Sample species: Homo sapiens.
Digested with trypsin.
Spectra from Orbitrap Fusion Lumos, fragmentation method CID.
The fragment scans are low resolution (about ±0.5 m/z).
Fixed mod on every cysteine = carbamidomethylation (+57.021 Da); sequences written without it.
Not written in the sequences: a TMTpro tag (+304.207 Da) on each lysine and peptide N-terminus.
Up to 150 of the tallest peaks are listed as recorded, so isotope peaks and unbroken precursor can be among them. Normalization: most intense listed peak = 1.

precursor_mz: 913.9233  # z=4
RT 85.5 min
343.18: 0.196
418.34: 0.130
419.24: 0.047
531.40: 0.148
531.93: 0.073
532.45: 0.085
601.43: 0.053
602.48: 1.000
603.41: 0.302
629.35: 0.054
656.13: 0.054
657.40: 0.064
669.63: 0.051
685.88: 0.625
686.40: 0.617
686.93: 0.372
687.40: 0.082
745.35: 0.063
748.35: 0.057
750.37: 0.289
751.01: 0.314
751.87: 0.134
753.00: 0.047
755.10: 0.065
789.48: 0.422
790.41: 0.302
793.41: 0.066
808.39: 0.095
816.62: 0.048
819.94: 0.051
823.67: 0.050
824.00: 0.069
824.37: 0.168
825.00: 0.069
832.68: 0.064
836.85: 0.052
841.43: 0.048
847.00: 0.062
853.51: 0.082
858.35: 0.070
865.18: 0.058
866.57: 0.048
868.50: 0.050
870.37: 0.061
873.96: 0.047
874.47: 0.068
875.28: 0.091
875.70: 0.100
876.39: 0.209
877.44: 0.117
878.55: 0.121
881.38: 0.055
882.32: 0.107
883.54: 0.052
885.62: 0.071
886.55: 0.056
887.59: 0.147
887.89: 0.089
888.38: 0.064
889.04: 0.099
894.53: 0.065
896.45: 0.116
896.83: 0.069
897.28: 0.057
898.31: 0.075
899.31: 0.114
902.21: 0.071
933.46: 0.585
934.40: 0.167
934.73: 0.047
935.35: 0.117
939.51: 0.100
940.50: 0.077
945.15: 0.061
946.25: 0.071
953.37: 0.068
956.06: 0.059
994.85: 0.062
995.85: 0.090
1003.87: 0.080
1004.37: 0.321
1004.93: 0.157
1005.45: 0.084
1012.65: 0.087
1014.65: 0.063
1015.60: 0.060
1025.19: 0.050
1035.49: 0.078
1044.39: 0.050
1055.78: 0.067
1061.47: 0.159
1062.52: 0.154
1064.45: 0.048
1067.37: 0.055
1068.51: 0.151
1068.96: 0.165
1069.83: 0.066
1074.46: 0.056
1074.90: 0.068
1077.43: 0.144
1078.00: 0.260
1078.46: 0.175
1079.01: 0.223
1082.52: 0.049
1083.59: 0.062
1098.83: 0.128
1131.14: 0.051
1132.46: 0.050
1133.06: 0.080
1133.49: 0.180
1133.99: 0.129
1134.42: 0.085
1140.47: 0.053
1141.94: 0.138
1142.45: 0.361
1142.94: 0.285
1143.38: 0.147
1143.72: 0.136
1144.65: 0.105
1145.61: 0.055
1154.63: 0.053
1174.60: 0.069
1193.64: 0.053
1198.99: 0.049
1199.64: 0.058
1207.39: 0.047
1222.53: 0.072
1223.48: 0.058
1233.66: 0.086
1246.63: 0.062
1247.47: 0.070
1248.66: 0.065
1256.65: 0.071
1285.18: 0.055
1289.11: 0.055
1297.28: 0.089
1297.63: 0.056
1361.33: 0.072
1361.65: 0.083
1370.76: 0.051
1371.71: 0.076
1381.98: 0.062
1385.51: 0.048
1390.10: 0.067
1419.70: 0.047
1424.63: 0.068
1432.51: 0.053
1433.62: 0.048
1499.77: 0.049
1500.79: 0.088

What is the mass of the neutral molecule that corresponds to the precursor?
The calculation (m/z − 1.00728) × 4 returns 3651.664 Da.

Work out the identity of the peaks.
y3 343.18; y7 789.48; y8 876.39; y9 933.46; y11 1061.47; y12 1132.46; y19^2 939.51; y20^2 1003.87; y21^2 1077.43; y22^2 1142.45; b1 418.34; b2 531.40; b3 602.48; b6 885.62; b7 1014.65; b10 1370.76; b10^2 685.88; b11 1499.77; y17-18^2 808.39; y21-18^2 1068.51; y22-18^2 1133.06; b1 13C 419.24; b3 13C 603.41; y8 13C 877.44; y9 13C 934.40

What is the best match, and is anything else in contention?
ILAPGEEENLEFEEDEEEGGAGAGSPDSFPAR
How sure: 99%

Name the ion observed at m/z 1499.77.
The peak at m/z 1499.77 belongs to b11, i.e. the first 11 residues (ILAPGEEENLE), charge 1+.

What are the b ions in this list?
b1, b2, b3, b6, b7, b10 and b11.

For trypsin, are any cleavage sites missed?
No missed cleavages.